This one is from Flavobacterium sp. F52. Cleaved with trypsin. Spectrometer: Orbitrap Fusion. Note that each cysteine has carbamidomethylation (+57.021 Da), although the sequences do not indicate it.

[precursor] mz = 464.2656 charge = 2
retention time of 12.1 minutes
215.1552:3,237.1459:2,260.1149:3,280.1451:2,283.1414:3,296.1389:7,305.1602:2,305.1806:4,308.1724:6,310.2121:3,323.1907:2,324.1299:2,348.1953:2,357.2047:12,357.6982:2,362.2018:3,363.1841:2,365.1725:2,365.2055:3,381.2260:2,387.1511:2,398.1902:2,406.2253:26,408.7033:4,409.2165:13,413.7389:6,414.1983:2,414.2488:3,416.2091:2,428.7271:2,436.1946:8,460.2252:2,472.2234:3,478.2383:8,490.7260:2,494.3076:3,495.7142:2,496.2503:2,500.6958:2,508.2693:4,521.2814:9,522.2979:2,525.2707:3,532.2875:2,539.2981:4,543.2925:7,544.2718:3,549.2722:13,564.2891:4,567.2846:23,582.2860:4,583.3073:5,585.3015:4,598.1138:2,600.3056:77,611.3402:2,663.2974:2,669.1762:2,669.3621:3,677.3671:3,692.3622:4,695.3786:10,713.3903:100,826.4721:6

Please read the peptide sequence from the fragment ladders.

A precursor at m/z 464.2656 with charge 2+ means a neutral mass of 926.517 Da.

y series read C-terminus first; origin at water plus a proton (19.018):
y(n) 305.1806: +286.1628 = residues left unassigned
y(n) 406.2253: +101.0447 = T
y(n) 543.2925: +137.0672 = H
y(n) 600.3056: +57.0131 = G
y(n) 713.3903: +113.0847 = L/I
y(n) 826.4721: +113.0818 = L/I
Last y ion to whole peptide (MH+): 101.05 = T

These singly charged ions give only part of the sequence: TLLGHT[286.1628]. L stands for leucine or isoleucine, which have the same mass.

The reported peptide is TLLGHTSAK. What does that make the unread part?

- SAK: calculated 286.164, observed 286.1628
Total: 926.519 Da calculated, 926.517 Da from the precursor.

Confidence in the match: almost certain, 99%
Assignments: 305.1806 [y3], 310.2121 [b3-H2O], 348.1953 [y7-H2O^2+], 357.2047 [y7^2+], 406.2253 [y4], 409.2165 [internal LGHT], 413.7389 [y8^2+], 494.3076 [a5], 522.2979 [b5], 525.2707 [y5-H2O], 543.2925 [y5], 582.2860 [y6-H2O], 600.3056 [y6], 692.3622 [b7-H2O], 695.3786 [y7-H2O], 713.3903 [y7], 826.4721 [y8]